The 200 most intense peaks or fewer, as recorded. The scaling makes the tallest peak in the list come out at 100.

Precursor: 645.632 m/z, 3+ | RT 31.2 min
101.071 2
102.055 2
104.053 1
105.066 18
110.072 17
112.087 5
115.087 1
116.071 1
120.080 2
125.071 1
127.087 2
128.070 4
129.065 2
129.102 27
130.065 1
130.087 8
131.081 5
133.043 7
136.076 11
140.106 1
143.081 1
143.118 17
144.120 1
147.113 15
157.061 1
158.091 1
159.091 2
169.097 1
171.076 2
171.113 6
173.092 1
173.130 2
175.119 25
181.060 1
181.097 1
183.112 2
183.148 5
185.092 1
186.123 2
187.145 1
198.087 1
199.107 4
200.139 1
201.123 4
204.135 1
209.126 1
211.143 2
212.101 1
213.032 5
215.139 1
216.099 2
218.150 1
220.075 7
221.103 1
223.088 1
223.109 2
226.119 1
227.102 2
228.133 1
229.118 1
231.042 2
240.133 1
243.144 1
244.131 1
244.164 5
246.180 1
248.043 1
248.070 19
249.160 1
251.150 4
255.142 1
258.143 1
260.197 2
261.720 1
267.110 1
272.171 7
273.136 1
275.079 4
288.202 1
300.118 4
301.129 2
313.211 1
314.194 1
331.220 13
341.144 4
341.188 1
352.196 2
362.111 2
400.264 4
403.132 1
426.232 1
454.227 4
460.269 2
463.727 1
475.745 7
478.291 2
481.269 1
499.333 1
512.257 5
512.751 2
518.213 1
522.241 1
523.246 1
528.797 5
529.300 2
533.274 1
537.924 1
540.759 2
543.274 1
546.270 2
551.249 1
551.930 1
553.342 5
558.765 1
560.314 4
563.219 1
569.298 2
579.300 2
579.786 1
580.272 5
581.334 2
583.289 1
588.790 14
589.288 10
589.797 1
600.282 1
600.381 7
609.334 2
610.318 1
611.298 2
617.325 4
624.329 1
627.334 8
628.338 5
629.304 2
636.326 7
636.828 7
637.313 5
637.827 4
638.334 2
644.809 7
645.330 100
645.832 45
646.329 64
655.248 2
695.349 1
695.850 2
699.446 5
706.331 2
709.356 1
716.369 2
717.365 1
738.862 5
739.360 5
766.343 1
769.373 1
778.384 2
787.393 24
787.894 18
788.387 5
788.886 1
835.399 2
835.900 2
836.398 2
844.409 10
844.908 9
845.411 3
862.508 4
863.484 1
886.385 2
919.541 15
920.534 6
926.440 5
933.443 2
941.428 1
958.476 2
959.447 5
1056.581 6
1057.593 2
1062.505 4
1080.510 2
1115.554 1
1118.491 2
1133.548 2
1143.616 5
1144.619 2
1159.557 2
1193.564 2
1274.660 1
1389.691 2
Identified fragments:
y1 +R	175.119
y2 +P	272.171
y3 +K	400.264
y4 +V	499.333
y5 +T	600.381
y6 +V	699.446
y7 +Y	862.508
y8 +G	919.541
y8++	460.269
y9 +H	1056.581
y9++	528.797
y10 +S	1143.616
y11 +M	1274.660
y12 +D	1389.691
y12++	695.349
y13++ +S	738.862
y14++ +P	787.393
y15++ +N	844.409
b2 +SC(cam)	248.070
b3 +N	362.111
y1-NH3	158.091
y2-NH3	255.142
y14-H2O++	778.384
y15-H2O++	835.399
y15-NH3++	835.900
a2	220.075
PSD internal	300.118
PSDMSH internal	655.248
imm M	104.053
imm H	110.072
imm R-NH3	112.087
imm C(cam)	133.043
imm Y	136.076
y9++ isotope	529.300
y12++ isotope	695.850
y13++ isotope	739.360
y14++ isotope	787.894
y15-NH3++ isotope	836.398
y15++ isotope	844.908
y15++ 2nd isotope	845.411
y9 isotope	1057.593
y10 isotope	1144.619
Top candidate: SC(cam)NPSDMSHGYVTVKPR [0.99]
Modified residues: carbamidomethylation on C2 | Monoisotopic mass: 1933.8775 Da | Backbone bonds with an ion: 15 of 16 | Protein: Bifunctional epoxide hydrolase 2 (EPHX2, P34913) | Organism: Homo sapiens | Neutral mass: 1933.874 Da | Order not fixed by the main ion series: S1-C2

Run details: Origin (species): Homo sapiens. Recorded for this sample: material: liver tissue; method: LC-MS/MS, Q Exactive HF. Fragmentation: HCD.